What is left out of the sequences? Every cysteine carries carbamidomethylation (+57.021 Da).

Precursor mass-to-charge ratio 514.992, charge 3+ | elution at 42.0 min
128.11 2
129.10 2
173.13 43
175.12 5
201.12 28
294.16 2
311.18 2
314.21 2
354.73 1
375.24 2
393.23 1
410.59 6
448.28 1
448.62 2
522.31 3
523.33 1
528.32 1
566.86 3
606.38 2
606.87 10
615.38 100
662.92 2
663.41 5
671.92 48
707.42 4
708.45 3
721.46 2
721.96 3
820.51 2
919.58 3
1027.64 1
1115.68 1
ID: TVIPGRVIGKFSIR
Confidence in the match: firm
Mods: none
Calculated monoisotopic mass: 1541.9406 Da
Matched intensity: 95%
Protein match: Beta-Ala-His dipeptidase (CNDP1, Q96KN2)
Species: Homo sapiens
Observed mass: 1541.954 Da
Assigned peaks: y1 +R at 175.12, y3 +SI at 375.24, y4 +F at 522.31, y6 +GK at 707.42, y7 +I at 820.51, y8 +V at 919.58, y10 2+ +GR at 566.86, y11 2+ +P at 615.38, y11 3+ at 410.59, y12 2+ +I at 671.92, y12 3+ at 448.28, y13 2+ +V at 721.46, b2 +TV at 201.12, b3 +I at 314.21, y10-NH3 at 1115.68, y11-NH3 2+ at 606.87, y12-H2O 2+ at 662.92, y12-NH3 2+ at 663.41, b6-H2O at 606.38, a2 at 173.13, int. PGR at 311.18, y12 3+ isotope at 448.62, y13 2+ isotope at 721.96

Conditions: The sample is from Homo sapiens. For digestion, trypsin was used. Ion dissociation was performed by HCD.